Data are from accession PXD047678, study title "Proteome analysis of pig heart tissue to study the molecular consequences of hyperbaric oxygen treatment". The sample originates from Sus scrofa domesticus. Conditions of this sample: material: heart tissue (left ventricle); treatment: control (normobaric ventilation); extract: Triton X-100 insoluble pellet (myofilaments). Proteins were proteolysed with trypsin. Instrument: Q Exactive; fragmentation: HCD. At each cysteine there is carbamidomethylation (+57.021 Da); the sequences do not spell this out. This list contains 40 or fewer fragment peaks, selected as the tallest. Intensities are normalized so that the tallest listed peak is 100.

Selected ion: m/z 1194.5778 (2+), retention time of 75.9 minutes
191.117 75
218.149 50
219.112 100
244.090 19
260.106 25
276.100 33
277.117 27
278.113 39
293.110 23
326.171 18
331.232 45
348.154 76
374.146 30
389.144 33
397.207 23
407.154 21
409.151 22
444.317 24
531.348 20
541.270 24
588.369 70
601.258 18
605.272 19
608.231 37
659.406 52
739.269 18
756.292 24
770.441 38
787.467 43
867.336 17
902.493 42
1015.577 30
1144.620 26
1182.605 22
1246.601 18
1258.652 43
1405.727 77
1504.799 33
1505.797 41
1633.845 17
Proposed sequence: AFEYNMQVFNELDQAGSLLAK
Confidence: secure, 99%
Calculated monoisotopic mass: 2387.1467 Da
Error: -2.4 ppm
Backbone bonds with an ion: 16 of 20
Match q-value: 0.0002
Source protein: Heme oxygenase 1 (HMOX2, A0A8D0R7G6)
Protein positions: 226-246
Measured neutral mass: 2387.141 Da
Explained peaks: 191.117 = a2+, 218.149 = y2+, 219.112 = b2+, 244.090 = NE internal, 260.106 = MQ internal, 277.117 = FE internal, 278.113 = YN internal, 293.110 = EY internal, 331.232 = y3+, 348.154 = b3+, 374.146 = NMQ internal, 389.144 = EYN-H2O internal, 407.154 = EYN internal, 409.151 = YNM internal, 444.317 = y4+, 531.348 = y5+, 588.369 = y6+, 608.231 = b5-NH3+, 659.406 = y7+, 739.269 = b6-NH3+, 756.292 = b6+, 770.441 = y8-NH3+, 787.467 = y8+, 867.336 = b7-NH3+, 902.493 = y9+, 1015.577 = y10+, 1144.620 = y11+, 1258.652 = y12+, 1405.727 = y13+, 1504.799 = y14+, 1505.797 = y14+ iso1